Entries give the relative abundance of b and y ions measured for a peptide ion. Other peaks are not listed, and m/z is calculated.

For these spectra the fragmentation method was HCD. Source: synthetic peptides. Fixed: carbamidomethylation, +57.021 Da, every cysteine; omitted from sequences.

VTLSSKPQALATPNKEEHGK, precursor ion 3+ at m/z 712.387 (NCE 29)
201.123;380 "b(2)"
204.134;120 "y(2)"
341.193;50 "y(3)"
456.761;60 "b(9)^2"
469.738;300 "y(8)^2"
470.236;220 "y(4)"
513.303;50 "b(10)^2"
520.262;110 "y(9)^2"
612.323;50 "y(11)^2"
760.397;440 "y(14)^2"
824.444;70 "y(15)^2"
867.960;160 "y(16)^2"
911.476;599 "y(17)^2"
938.469;480 "y(8)"
968.018;999 "y(18)^2"
995.024;40 "b(19)^2"
1018.542;160 "y(19)^2"
1039.517;130 "y(9)"
1110.554;110 "y(10)"
1197.684;50 "b(12)"
1519.786;60 "y(14)"

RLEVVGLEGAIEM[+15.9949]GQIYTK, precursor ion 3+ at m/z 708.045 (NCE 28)
147.113;190 "y(1)"
248.160;270 "y(2)"
327.700;20 "b(6)^2"
384.242;130 "b(7)^2"
399.235;60 "b(3)"
411.224;440 "y(3)"
428.715;30 "y(7)^2"
448.764;200 "b(8)^2"
477.274;420 "b(9)^2"
493.237;60 "y(8)^2"
498.303;110 "b(4)"
512.793;160 "b(10)^2"
524.308;210 "y(4)"
549.779;110 "y(9)^2"
585.297;10 "y(10)^2"
597.372;270 "b(5)"
633.856;20 "b(12)^2"
652.366;40 "y(5)"
654.393;470 "b(6)"
678.329;20 "y(12)^2"
709.388;410 "y(6)"
767.477;410 "b(7)"
799.914;50 "b(15)^2"
856.423;430 "y(7)"
896.520;280 "b(8)"
953.541;430 "b(9)"
985.466;739 "y(8)"
988.512;50 "b(18)^2"
1024.579;999 "b(10)"
1098.550;240 "y(9)"
1137.663;210 "b(11)"
1169.587;50 "y(10)"
1226.609;130 "y(11)"
1266.705;90 "b(12)"
1355.651;40 "y(12)"

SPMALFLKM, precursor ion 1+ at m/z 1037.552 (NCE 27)
278.153;130 "y(2)"
316.133;60 "b(3)"
387.170;320 "b(4)"
391.237;60 "y(3)"
500.254;639 "b(5)"
538.306;210 "y(4)"
647.322;999 "b(6)"
651.390;170 "y(5)"
722.427;100 "y(6)"
760.406;699 "b(7)"
853.467;60 "y(7)"
888.501;180 "b(8)"
950.520;40 "y(8)"

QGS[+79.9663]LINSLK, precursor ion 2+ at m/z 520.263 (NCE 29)
147.113;320 "y(1)"
186.087;60 "b(2)"
260.197;120 "y(2)"
347.229;240 "y(3)"
353.086;50 "b(3)"
461.272;999 "y(4)"
574.356;829 "y(5)"
687.440;170 "y(6)"
854.438;40 "y(7)"
911.460;50 "y(8)"

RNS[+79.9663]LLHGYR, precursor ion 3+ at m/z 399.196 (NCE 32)
175.119;170 "y(1)"
266.635;619 "y(4)^2"
271.151;250 "b(2)"
323.177;30 "y(5)^2"
338.182;50 "y(2)"
395.204;999 "y(3)"
438.150;20 "b(3)"
532.263;619 "y(4)"
645.347;80 "y(5)"
664.318;30 "b(5)"

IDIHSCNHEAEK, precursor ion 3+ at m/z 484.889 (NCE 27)
147.113;110 "y(1)"
229.118;220 "b(2)"
240.134;20 "b(4)^2"
276.155;30 "y(2)"
307.151;40 "y(5)^2"
342.202;10 "b(3)"
347.193;70 "y(3)"
364.172;10 "y(6)^2"
444.187;30 "y(7)^2"
476.235;80 "y(4)"
487.703;330 "y(8)^2"
489.217;40 "b(8)^2"
553.738;90 "b(9)^2"
556.233;699 "y(9)^2"
589.256;70 "b(10)^2"
612.775;450 "y(10)^2"
653.778;170 "b(11)^2"
670.288;999 "y(11)^2"
727.337;30 "y(6)"
840.367;20 "b(7)"
887.368;30 "y(7)"
974.400;140 "y(8)"

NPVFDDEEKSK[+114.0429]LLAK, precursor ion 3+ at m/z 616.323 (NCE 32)
147.113;110 "y(1)"
212.103;80 "b(2)"
218.150;110 "y(2)"
311.171;120 "b(3)"
331.234;40 "y(3)"
444.318;30 "y(4)"
451.295;50 "y(7)^2"
515.816;60 "y(8)^2"
580.338;40 "y(9)^2"
637.851;360 "y(10)^2"
695.365;490 "y(11)^2"
768.899;999 "y(12)^2"
773.488;180 "y(6)"
818.433;380 "y(13)^2"
866.959;80 "y(14)^2"
901.583;50 "y(7)"
1030.625;50 "y(8)"

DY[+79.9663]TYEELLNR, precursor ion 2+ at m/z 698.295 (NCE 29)
175.119;180 "y(1)"
289.162;410 "y(2)"
359.064;849 "b(2)"
402.246;420 "y(3)"
460.112;579 "b(3)"
515.330;380 "y(4)"
623.175;80 "b(4)"
644.373;669 "y(5)"
752.217;90 "b(5)"
773.415;869 "y(6)"
881.260;30 "b(6)"
936.479;859 "y(7)"
994.344;30 "b(7)"
1037.526;999 "y(8)"

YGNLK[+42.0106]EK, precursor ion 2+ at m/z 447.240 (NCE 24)
147.113;509 "y(1)"
221.092;360 "b(2)"
276.155;50 "y(2)"
335.135;140 "b(3)"
446.261;320 "y(3)"
559.345;220 "y(4)"
618.325;160 "b(5)"
673.388;559 "y(5)"
730.409;999 "y(6)"

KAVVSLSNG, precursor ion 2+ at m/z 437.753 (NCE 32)
190.082;390 "y(2)"
200.139;110 "b(2)"
277.114;150 "y(3)"
299.208;340 "b(3)"
398.276;539 "b(4)"
485.308;999 "b(5)"
598.392;579 "b(6)"
685.424;260 "b(7)"

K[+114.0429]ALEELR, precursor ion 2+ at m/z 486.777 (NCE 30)
175.119;100 "y(1)"
288.203;270 "y(2)"
314.182;140 "b(2)"
417.246;150 "y(3)"
427.266;120 "b(3)"
546.288;320 "y(4)"
556.309;30 "b(4)"
659.372;999 "y(5)"
685.352;50 "b(5)"
730.409;559 "y(6)"
798.436;20 "b(6)"